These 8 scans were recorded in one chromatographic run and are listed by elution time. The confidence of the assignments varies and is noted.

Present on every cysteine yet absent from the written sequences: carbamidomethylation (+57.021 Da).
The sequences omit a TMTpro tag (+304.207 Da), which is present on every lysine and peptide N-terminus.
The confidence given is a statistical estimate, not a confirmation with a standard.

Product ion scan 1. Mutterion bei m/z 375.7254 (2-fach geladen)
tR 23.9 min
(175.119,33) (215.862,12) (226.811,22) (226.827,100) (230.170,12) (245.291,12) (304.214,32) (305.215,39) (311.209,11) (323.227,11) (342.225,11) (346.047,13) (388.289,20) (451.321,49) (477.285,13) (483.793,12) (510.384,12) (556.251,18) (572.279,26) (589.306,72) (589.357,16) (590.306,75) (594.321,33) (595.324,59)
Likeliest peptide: no peptide assigned

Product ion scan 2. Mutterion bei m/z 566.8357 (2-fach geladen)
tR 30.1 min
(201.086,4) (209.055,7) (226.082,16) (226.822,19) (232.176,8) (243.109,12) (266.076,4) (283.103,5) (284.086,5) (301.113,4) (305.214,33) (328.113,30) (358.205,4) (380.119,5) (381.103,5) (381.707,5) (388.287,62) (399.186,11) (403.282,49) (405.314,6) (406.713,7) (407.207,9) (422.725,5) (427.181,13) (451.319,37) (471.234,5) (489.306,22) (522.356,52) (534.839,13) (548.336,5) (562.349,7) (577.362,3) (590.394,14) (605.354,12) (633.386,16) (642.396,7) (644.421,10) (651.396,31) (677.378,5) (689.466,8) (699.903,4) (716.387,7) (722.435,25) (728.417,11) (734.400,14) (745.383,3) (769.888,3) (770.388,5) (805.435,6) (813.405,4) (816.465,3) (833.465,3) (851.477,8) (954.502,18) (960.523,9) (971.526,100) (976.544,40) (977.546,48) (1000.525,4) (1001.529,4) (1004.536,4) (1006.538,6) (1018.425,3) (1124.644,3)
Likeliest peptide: unidentified

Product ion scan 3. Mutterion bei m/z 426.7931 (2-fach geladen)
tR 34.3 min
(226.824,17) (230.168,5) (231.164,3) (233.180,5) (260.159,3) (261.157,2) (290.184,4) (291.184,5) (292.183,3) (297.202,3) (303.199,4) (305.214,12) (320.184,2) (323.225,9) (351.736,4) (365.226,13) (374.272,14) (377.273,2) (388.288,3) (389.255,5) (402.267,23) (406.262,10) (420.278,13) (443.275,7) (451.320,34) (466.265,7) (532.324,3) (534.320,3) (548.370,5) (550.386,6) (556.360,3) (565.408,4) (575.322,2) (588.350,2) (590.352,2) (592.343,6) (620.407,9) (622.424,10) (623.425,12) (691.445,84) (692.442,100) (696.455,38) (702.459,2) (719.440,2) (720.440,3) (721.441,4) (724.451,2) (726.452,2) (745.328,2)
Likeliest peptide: unassigned

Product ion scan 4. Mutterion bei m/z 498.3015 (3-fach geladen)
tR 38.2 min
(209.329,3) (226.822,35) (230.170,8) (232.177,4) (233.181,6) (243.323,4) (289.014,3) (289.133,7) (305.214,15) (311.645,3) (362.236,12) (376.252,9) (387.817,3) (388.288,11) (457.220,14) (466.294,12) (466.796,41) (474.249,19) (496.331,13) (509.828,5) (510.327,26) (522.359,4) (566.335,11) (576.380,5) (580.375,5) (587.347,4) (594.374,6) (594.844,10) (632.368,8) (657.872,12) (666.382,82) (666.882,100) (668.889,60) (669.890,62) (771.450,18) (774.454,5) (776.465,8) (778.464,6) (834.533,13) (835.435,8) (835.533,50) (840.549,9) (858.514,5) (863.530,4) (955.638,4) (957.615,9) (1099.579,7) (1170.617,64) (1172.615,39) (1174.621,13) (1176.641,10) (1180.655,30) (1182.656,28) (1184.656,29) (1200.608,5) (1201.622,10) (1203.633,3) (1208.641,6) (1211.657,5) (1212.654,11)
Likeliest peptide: GPQKPAMR, 0.65
Identified fragments: 510.327 is b4++, 474.249 is y4, 305.214 is tag ion, 457.220 is y4-NH3, 362.236 is b1, 566.335 is y7++, 289.133 is y2-NH3, 594.374 is b6++, 587.347 is b3

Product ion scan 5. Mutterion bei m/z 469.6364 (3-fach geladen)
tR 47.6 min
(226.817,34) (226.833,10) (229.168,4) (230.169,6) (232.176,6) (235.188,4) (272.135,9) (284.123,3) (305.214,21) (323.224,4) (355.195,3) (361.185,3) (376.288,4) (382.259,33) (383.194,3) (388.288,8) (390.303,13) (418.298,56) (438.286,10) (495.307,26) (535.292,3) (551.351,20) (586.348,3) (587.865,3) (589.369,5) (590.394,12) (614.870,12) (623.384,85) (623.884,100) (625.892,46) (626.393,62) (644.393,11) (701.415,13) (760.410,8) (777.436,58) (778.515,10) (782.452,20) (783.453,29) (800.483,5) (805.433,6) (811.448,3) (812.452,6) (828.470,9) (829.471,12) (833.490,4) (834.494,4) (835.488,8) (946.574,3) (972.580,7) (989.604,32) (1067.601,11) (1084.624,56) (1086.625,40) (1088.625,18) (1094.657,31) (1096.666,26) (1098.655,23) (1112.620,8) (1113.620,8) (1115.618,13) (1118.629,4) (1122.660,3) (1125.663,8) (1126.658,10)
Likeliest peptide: LPEGVKR, 0.45
Identified fragments: 418.298 is b1, 382.259 is y4++, 989.604 is y6, 495.307 is y6++, 305.214 is tag ion, 390.303 is a1, 701.415 is b4, 590.394 is y2-NH3, 644.393 is b3, 972.580 is y6-NH3, 800.483 is b5, 383.194 is internal PEGV, 284.123 is internal PEG

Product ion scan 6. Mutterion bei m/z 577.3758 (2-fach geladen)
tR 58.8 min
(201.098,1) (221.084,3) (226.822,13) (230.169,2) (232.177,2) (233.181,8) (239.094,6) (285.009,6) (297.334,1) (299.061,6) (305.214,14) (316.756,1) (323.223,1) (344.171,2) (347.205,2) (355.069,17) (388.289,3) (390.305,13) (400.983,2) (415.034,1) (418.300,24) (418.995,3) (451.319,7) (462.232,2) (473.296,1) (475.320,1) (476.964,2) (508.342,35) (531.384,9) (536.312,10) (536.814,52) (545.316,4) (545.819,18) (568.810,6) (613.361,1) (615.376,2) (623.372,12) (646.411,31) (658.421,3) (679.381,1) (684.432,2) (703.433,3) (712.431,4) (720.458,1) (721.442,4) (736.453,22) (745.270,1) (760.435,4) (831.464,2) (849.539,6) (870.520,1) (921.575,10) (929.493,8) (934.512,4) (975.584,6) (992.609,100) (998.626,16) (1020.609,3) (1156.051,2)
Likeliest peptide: unassigned

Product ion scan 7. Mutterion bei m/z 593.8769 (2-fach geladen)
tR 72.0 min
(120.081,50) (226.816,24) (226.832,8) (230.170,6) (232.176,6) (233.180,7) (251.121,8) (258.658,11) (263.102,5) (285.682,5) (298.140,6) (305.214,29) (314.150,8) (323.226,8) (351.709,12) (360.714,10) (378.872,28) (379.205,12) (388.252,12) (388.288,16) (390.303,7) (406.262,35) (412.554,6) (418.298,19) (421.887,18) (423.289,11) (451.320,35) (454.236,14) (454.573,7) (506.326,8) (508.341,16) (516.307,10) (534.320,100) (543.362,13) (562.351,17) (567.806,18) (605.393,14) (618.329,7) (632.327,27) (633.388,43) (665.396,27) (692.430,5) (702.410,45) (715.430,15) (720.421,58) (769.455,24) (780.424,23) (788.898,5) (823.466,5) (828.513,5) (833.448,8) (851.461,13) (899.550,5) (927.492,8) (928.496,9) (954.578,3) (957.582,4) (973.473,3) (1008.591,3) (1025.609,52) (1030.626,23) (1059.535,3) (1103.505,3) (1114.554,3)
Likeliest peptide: LPEALAIR, 0.70
Identified fragments: 305.214 is tag ion, 769.455 is y7, 418.298 is b1, 715.430 is b4, 543.362 is y5, 390.303 is a1, 828.513 is b5, 899.550 is b6

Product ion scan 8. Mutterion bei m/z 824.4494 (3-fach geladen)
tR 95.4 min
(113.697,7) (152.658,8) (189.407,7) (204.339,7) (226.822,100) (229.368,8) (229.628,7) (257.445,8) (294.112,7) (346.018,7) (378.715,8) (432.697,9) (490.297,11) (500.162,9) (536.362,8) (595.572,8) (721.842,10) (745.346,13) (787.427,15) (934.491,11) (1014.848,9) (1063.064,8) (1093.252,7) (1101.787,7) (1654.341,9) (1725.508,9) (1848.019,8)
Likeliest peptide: none found

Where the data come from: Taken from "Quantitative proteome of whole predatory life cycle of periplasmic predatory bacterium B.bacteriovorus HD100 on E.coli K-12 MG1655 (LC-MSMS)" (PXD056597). The sample was sourced from Bdellovibrio bacteriovorus HD100. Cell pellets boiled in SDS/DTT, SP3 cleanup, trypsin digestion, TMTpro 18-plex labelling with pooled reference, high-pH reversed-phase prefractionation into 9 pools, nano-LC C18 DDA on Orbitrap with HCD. Sample details: strain: HD100 and K-12 MG1655; material: cell pellet; genotype: wild type; medium: Ca/HEPES buffer. The proteins underwent trypsin digestion. Source instrument: Orbitrap Fusion Lumos.